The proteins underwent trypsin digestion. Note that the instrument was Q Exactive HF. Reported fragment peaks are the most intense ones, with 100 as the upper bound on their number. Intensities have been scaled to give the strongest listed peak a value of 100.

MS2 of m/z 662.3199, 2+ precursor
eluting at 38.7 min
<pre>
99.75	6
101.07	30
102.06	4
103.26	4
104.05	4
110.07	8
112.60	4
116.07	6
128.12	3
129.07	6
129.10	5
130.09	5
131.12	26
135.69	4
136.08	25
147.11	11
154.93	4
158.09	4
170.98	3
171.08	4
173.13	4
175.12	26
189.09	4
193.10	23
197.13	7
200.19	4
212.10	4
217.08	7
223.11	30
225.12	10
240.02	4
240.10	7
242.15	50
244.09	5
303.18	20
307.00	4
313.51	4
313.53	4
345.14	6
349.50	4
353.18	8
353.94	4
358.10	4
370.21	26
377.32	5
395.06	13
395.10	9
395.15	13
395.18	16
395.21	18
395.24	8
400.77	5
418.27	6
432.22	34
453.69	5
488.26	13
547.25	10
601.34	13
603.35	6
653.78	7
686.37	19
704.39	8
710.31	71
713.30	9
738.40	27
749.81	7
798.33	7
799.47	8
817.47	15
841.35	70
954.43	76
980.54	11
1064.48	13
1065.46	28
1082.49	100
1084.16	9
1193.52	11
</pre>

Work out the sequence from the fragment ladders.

Neutral precursor mass: 1322.625 Da, from m/z 662.3199 at charge 2+.

y series, reading in from the C-terminus, initial value water plus a proton (19.018):
y1 175.12: +156.10 = R
y2 303.18: +128.06 = Q
y3 432.22: +129.04 = E
y4 547.25: +115.03 = D
y5 710.31: +163.06 = Y
y6 841.35: +131.04 = M
y7 954.43: +113.08 = L/I
y8 1082.49: +128.06 = Q
Gap between the last y ion and the whole peptide (MH+): 241.14 = a gap that fits L/I + Q (order open)

b fragments, read from the N-terminus, starting with one proton (1.007):
b2 242.15: +241.14 = a gap that fits L/I + Q (order open)
b3 370.21: +128.06 = Q

That gives [241.14 Da]QLMYDEQR; these steps do not settle the rest. L stands for leucine or isoleucine, which have the same mass.

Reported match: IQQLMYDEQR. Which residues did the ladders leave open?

241.14 Da is IQ, whose residues add up to 241.143.
Its calculated mass is 1322.629 Da, and the precursor gives 1322.625.

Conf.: high
Assigned peaks: Imm-Q = 101.07, Imm-E = 102.06, Imm-M = 104.05, Imm-Y = 136.08, y_1-NH3+ = 158.09, y_1+ = 175.12, b_2-NH3+ = 225.12, b_2+ = 242.15, y_2+ = 303.18, b_3-NH3+ = 353.18, b_3+ = 370.21, y_3+ = 432.22, y_4+ = 547.25, y_5+ = 710.31, y_6+ = 841.35, y_7+ = 954.43, y_8-H2O+ = 1064.48, y_8-NH3+ = 1065.46, y_8+ = 1082.49, y_9-NH3+ = 1193.52